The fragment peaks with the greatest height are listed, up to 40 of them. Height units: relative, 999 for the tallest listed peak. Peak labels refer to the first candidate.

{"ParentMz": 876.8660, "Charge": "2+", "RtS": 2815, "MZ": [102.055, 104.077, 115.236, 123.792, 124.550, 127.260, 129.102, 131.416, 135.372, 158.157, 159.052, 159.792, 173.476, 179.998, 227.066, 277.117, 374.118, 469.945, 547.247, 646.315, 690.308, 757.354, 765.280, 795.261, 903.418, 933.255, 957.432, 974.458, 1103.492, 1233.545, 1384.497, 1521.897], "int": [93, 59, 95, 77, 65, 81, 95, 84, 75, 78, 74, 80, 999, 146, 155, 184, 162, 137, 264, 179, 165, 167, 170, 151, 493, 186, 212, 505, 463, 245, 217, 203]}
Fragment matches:
547.247 y(4)
646.315 y(5)
903.418 y(7)
974.458 y(8)
1103.492 y(9)
690.308 y(11)^2
374.118 b(3)
757.354 y(6)-NH3
957.432 y(8)-NH3
227.066 b(2)-H2O
102.055 a(1)
277.117 internal-EF
ID: EDEFEEAEQVREEN
Conf.: 90%
Modifications: none
Molecular formula: C71H105N19O33
Theoretical neutral mass: 1751.7122 Da
Explained intensity: 48%
Backbone bonds with an ion: 6 of 13
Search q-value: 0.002
Source protein: Golgi integral membrane protein 4 (GOLIM4, O00461)
Position in protein: 559-572
Neutral mass: 1751.717 Da

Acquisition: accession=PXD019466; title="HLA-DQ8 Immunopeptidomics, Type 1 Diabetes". The sample material stems from Homo sapiens. Sample conditions: material: B lymphoblastoid cells (EBV-transformed), HLA-DQ8 immunopurified peptides; extract: anti-HLA-DQ immunoaffinity, acid elution. Protease: none. Instrument used: Orbitrap Fusion.